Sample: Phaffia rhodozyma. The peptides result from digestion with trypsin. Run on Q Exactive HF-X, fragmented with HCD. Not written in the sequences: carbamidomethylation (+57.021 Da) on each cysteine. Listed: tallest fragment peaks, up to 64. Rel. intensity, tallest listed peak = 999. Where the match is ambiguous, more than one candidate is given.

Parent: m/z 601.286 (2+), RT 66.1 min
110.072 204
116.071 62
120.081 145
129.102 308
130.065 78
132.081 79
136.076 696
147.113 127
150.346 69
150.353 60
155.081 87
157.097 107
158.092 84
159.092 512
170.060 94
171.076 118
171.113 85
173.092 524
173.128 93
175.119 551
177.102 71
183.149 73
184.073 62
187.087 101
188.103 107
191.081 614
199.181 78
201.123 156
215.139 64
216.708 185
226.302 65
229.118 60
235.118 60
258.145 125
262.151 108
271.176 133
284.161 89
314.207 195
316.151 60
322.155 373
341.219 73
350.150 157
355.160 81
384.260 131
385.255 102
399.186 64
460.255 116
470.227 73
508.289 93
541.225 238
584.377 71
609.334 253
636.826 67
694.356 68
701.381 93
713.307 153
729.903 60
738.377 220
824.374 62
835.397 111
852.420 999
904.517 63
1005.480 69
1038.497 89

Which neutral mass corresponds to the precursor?
Mass (neutral) 1200.557 Da, computed as (m/z − 1.00728) × 2.

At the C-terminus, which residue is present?
The residue is arginine (R).

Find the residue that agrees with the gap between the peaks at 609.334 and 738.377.
Gap: 129.043 | Match: glutamate (E) | Residue mass: 129.043

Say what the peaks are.
y1 +R 175.119
y2 +S 262.151
y4 +FV 508.289
y5 +T 609.334
y6 +E 738.377
y7 +N 852.420
y8 +W 1038.497
b2 +YW 350.150
y1-NH3 158.092
y7-NH3 835.397
a2 322.155
imm. F 120.081
imm. Y 136.076
imm. W 159.092

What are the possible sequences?
YWNETFVSR
Certainty: almost certain

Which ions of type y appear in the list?
y1, y2, y4, y5, y6, y7 and y8.

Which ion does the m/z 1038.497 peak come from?
m/z 1038.497 is assigned as y8, that is, the last 8 residues (WNETFVSR), charge 1+.

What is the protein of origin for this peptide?
Fatty acid synthase subunit alpha (A0A0F7SEZ3), residues 1938 to 1946.

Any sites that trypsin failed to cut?
Missed cleavages: none.